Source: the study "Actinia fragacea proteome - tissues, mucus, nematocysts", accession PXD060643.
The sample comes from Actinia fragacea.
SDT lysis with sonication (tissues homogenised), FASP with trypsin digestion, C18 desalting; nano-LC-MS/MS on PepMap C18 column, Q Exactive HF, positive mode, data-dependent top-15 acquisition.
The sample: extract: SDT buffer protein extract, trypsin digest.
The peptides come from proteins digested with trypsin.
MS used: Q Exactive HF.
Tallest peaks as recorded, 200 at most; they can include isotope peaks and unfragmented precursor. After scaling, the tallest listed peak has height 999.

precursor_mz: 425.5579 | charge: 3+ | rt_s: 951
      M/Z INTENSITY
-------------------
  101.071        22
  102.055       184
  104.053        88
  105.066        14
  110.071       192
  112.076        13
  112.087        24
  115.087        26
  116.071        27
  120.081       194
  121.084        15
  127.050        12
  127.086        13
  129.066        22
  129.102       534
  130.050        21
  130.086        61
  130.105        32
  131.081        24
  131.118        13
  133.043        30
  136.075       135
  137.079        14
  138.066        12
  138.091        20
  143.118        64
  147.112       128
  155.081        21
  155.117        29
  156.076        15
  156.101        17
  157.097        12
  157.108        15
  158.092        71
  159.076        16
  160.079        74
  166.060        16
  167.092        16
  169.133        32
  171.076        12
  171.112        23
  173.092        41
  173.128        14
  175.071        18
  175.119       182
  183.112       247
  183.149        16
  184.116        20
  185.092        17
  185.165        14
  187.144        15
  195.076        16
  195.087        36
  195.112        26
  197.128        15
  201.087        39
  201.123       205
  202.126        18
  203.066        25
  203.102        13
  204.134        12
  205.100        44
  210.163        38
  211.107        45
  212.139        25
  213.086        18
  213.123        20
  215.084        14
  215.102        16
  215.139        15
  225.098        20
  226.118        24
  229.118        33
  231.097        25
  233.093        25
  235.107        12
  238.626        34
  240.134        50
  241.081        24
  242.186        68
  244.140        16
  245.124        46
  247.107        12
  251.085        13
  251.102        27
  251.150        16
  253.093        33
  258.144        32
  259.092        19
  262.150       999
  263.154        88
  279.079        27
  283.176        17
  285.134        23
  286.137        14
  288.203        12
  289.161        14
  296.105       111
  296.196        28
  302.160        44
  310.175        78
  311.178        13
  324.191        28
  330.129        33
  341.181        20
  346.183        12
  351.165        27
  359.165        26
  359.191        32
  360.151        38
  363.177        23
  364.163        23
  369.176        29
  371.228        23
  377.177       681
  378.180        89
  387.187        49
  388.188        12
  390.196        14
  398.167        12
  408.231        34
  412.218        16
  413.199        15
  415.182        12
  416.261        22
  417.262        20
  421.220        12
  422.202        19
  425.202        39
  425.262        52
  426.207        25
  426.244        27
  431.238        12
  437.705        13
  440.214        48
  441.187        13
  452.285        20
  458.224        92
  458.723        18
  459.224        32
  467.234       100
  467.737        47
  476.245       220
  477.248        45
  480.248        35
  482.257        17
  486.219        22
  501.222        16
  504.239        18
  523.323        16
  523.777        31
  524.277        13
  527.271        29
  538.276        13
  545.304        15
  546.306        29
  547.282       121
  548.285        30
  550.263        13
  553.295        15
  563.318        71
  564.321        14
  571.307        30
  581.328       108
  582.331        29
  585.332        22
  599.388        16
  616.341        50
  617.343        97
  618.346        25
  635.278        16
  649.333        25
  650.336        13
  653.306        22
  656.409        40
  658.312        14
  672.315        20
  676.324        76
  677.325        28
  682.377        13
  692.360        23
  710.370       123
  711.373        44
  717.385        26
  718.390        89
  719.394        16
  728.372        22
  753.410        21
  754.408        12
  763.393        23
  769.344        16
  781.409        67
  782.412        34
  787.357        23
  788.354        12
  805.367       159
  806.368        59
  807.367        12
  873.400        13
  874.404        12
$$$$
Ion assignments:
ion	m/z
y1	175.119
y2	262.150
y3	377.177
y4	476.245
y4++	238.626
y5	547.282
y6	676.324
y7	805.367
y8++	467.234
y9++	523.777
b2	229.118
y1-H2O	157.108
y1-NH3	158.092
y2-H2O	244.140
y2-NH3	245.124
y3-H2O	359.165
y3-NH3	360.151
y6-H2O	658.312
y7-H2O	787.357
b2-H2O	211.107
b3-H2O	324.191
b4-H2O	452.285
b5-H2O	581.328
b6-H2O	710.370
b7-H2O	781.409
a1	102.055
a2	201.123
internal AV-CO	143.118
internal AV	171.112
internal EA-CO	173.092
internal DS-CO	175.071
internal EA	201.087
internal DS	203.066
internal VD	215.102
internal EE-CO	231.097
internal KE-H2O	240.134
internal EE-H2O	241.081
internal IK	242.186
internal KE	258.144
internal EE	259.092
internal AVD	286.137
internal EEA	330.129
internal KEE-H2O	369.176
internal IKE	371.228
internal KEE	387.187
internal EAVD	415.182
internal KEEA	458.224
imm. R-NH3	112.087
a2 isotope	202.126
y2 isotope	263.154
y3 isotope	378.180
internal KEE isotope	388.188
internal KEEA isotope	459.224
y8++ isotope	467.737
y4 isotope	477.248
y9++ isotope	524.277
y5 isotope	548.285
b5-H2O isotope	582.331
y6 isotope	677.325
b6-H2O isotope	711.373
b7-H2O isotope	782.412
y7-H2O isotope	788.354
y7 isotope	806.368
y7 2nd isotope	807.367
Interpretation: EVIKEEAVDSR
Certainty: 0.99
Calculated monoisotopic mass: 1273.6514 Da
Intensity explained: 52%
Backbone bonds with an ion: 9 of 10
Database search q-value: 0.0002
Precursor neutral mass: 1273.652 Da
Stretches of unproven order: E1-V2